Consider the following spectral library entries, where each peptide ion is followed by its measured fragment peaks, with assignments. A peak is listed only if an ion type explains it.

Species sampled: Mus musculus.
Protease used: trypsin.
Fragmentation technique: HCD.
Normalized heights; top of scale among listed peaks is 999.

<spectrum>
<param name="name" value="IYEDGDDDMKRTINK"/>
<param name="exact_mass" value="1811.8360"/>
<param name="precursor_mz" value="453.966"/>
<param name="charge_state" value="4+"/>
<mzs>102.055 104.053 129.102 130.086 136.076 147.113 244.129 249.160 261.156 445.766 503.277 560.793 561.300 631.385 646.815 704.330</mzs>
<intensities>116 34 651 173 999 222 33 152 100 53 38 48 54 37 50 40</intensities>
<label>"immonium E" "immonium M" "y1-H2O" "y1-NH3" "immonium Y" "y1" "y2-NH3" "a2" "y2" "y7++" "y8++" "y9++" "y9++ isotope" "y5" "y11++" "y12++"</label>
</spectrum>
Match confidence: very high

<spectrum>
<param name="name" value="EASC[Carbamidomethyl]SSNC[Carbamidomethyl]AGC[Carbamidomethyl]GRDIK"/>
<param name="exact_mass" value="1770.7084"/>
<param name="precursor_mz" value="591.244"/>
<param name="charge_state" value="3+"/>
<mzs>102.055 129.102 130.086 133.043 147.113 173.092 183.077 201.087 220.075 248.071 260.197 270.109 275.080 335.102 495.539 588.344 619.274 662.789 787.391 805.401 876.438 1036.468</mzs>
<intensities>126 808 425 801 811 878 592 114 158 169 999 315 75 90 70 91 171 320 92 685 457 100</intensities>
<label>"a1" "y1-H2O" "y1-NH3" "immonium C(cam)" "y1" "a2" "b2-H2O" "b2" "int. SC[Carbamidomethyl]-CO" "int. SC[Carbamidomethyl]" "y2" "b3-H2O" "int. NC[Carbamidomethyl]" "int. SC[Carbamidomethyl]S" "y13+++" "y5" "y11++" "y12++" "y7-H2O" "y7" "y8" "y9"</label>
</spectrum>
Match confidence: very high

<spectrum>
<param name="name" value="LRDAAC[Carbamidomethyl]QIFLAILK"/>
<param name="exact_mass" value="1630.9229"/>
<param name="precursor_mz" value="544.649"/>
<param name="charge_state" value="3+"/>
<mzs>101.072 120.081 129.102 130.087 133.043 147.113 157.134 185.129 233.165 253.166 260.197 261.160 264.150 298.212 332.197 373.281 374.244 385.220 411.298 428.262 439.227 444.319 445.280 456.256 499.297 527.294 557.400 659.328 687.322 704.471 787.384 815.382</mzs>
<intensities>219 564 205 183 579 420 85 210 426 84 500 615 184 106 464 103 90 101 67 86 70 242 310 318 352 999 212 207 229 407 264 299</intensities>
<label>"immonium Q" "immonium F" "y1-H2O" "y1-NH3" "immonium C(cam)" "y1" "int. LA-CO" "int. LA" "int. IF-CO" "b2-NH3" "y2" "int. IF" "b5++" "int. LAI" "int. FLA" "y3" "int. IFL" "b3" "int. LAIL" "a4" "b4-NH3" "y4" "int. IFLA" "b4" "a5" "b5" "y5" "a6" "b6" "y6" "a7" "b7"</label>
</spectrum>
Match confidence: very high

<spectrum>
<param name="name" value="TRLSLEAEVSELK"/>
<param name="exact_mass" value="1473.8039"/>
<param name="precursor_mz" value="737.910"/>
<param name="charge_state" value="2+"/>
<mzs>102.055 129.102 130.086 147.113 187.108 199.072 201.087 217.082 241.130 242.187 258.156 260.197 371.228 386.220 450.743 476.271 534.785 543.792 571.357 575.339 700.400 728.902 771.436 872.480 900.479 971.548 999.539 1058.578 1068.565 1086.574 1187.623 1215.623 1300.704 1328.700</mzs>
<intensities>218 695 504 854 39 42 55 124 184 150 119 597 59 33 61 206 41 64 41 41 306 62 241 169 999 139 161 60 128 161 312 623 115 59</intensities>
<label>"immonium E" "y1-H2O" "y1-NH3" "y1" "int. VS" "int. SE-H2O" "int. EA" "int. SE" "b2-NH3" "y2-H2O" "b2" "y2" "y3-H2O" "b7++" "b8++" "y4" "b10-H2O++" "b10++" "b5" "y5" "b6" "precursor-H2O++" "b7" "a8" "b8" "a9" "b9" "a10" "b10-H2O" "b10" "a11" "b11" "a12" "b12"</label>
</spectrum>
Match confidence: very high

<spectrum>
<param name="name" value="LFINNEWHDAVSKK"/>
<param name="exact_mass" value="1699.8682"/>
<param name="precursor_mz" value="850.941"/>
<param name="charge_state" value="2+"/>
<mzs>110.072 120.081 129.102 130.086 147.113 198.124 216.135 229.094 233.165 244.093 253.094 261.160 275.208 324.129 324.147 358.137 362.241 423.200 461.309 532.346 647.372 664.320 784.429 970.505 1099.548 1213.595 1327.635</mzs>
<intensities>218 516 893 205 248 46 247 50 999 41 53 728 136 66 42 44 232 78 52 141 167 53 185 192 83 66 84</intensities>
<label>"immonium H" "immonium F" "y1-H2O" "y1-NH3" "y1" "int. SK-H2O" "int. SK" "int. NN" "a2" "int. NE" "int. HD" "b2" "y2" "int. HDA" "int. WH" "int. NNE" "y3" "int. HDAV" "y4" "y5" "y6" "y11++" "y7" "y8" "y9" "y10" "y11"</label>
</spectrum>
Match confidence: very high